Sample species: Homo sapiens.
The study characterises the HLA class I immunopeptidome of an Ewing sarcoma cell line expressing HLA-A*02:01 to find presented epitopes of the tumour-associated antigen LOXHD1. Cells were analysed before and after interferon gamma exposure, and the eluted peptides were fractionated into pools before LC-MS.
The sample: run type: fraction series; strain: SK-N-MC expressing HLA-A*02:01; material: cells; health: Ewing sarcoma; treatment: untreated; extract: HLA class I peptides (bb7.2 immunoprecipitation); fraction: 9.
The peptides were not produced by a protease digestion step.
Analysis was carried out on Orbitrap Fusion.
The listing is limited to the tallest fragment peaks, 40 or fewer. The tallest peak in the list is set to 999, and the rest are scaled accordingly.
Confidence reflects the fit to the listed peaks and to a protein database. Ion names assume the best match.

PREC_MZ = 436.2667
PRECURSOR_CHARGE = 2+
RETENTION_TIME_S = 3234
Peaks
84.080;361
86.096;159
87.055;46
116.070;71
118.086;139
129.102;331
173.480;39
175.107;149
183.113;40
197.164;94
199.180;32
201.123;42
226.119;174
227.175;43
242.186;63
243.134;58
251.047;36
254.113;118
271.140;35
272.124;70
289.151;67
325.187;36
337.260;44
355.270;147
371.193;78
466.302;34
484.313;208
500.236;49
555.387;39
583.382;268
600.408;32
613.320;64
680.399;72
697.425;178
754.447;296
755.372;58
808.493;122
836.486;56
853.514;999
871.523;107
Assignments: imm(K-NH3) (84.080) | imm(L/I) (86.096) | imm(N) (87.055) | y1 (118.086) | y2 (175.107) | internal-LL-CO (199.180) | internal-LL (227.175) | b2 (242.186) | internal-LE (243.134) | y3-H2O (271.140) | y3-NH3 (272.124) | y3 (289.151) | b3-H2O (337.260) | b3 (355.270) | y4-NH3 (371.193) | b4-H2O (466.302) | b4 (484.313) | y5-NH3 (500.236) | a5 (555.387) | b5 (583.382) | y6-NH3 (613.320) | b6-NH3 (680.399) | b6 (697.425) | b7 (754.447) | parent (871.523)
ID: KLLEVNGV
Estimated probability: 99%
Precursor mass error: +1.6 ppm | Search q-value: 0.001 | Observed mass: 870.519 Da